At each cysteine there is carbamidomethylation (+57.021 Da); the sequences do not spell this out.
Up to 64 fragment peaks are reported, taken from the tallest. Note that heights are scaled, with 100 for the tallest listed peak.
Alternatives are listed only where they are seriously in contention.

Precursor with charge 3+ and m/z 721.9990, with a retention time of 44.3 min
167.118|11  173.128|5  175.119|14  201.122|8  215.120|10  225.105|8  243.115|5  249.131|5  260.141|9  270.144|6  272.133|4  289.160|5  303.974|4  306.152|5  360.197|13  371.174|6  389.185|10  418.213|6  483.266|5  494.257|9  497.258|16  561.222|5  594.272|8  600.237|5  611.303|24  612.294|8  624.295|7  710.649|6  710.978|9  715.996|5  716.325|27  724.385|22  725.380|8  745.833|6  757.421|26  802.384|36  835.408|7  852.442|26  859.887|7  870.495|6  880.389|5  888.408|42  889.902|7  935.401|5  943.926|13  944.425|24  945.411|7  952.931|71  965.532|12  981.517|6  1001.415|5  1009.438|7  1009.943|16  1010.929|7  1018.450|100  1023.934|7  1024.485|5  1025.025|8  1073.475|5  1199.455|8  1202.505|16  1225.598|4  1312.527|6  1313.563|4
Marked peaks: 1018.450 y17^2; 952.931 y16^2; 888.408 y15^2; 802.384 y13^2; 716.325 precursor-17^3; 852.442 y7; 944.425 y16-17^2; 611.303 y5; 724.385 y6; 1009.943 y17-17^2; 497.258 y4; 175.119 y1; 943.926 y16-18^2; 360.197 y3; 965.532 y8; 389.185 b3; 260.141 b2; 1199.455 b10; 594.272 y5-17; 859.887 y14^2; 1009.438 y17-18^2; 835.408 y7-17; 418.213 y7-17^2; 745.833 y12^2; 371.174 b3-18; 1312.527 b11; 483.266 y8^2; 289.160 y2; 306.152 y5^2; 600.237 b10^2; 715.996 precursor-18^3; 249.131 y4^2; 243.115 b2-17; 272.133 y2-17; 1225.598 y10
Hits:
- KMEGDLNEMEIQLNHANR + a sodium ion in place of a proton (+21.982 Da) (site open) (90%)
Observed mass: 2162.975 Da

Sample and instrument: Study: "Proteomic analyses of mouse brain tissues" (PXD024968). The biological source of the sample is Mus musculus. Proteins were subjected to digestion with trypsin. The spectra come from Q Exactive HF, and fragmentation was by HCD.